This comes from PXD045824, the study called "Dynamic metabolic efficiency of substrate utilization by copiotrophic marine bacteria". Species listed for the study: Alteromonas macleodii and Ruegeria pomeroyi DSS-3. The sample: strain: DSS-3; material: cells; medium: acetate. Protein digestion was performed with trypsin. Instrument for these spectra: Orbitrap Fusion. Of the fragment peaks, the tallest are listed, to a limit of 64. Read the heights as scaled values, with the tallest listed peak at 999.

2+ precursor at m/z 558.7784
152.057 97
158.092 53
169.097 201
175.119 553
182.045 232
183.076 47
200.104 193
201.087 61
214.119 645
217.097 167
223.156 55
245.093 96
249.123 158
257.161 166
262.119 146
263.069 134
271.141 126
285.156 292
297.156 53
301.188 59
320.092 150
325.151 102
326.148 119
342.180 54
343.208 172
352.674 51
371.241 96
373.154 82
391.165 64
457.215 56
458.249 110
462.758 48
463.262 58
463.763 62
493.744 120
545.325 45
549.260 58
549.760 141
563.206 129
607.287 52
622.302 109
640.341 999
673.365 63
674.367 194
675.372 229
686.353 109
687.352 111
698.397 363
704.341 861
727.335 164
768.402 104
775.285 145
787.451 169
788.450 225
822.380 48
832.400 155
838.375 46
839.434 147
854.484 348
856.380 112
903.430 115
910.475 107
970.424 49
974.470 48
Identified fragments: 640.341 y6-CH4SO+ | 704.341 y6+ | 214.119 b3+ | 175.119 y1+ | 285.156 b4+ | 257.161 a4+ | 832.400 y7+ | 839.434 y8-CH4SO+ | 271.141 int(AAQ) | 903.430 y8+ | 910.475 y9-CH4SO+ | 768.402 y7-CH4SO+ | 342.180 int(AAAQ) | 297.156 int(AQP) | 158.092 y1-NH3+ | 607.287 y5+ | 352.674 y6++ | 974.470 y9+
Top hit: AAAAQPGM(ox)IDR
Confidence: firm
PTMs: oxidation on M8 | Molecular formula: C45H77N15O16S | Theoretical neutral mass: 1115.5393 Da | Share of listed intensity explained: 44% | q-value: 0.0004 | From protein: Heme A synthase (ctaA, Q5LRS1) | Position in protein: 17-27 | Protein's organism: Ruegeria pomeroyi | Precursor neutral mass: 1115.542 Da | Residues the ladder does not order: G7-D10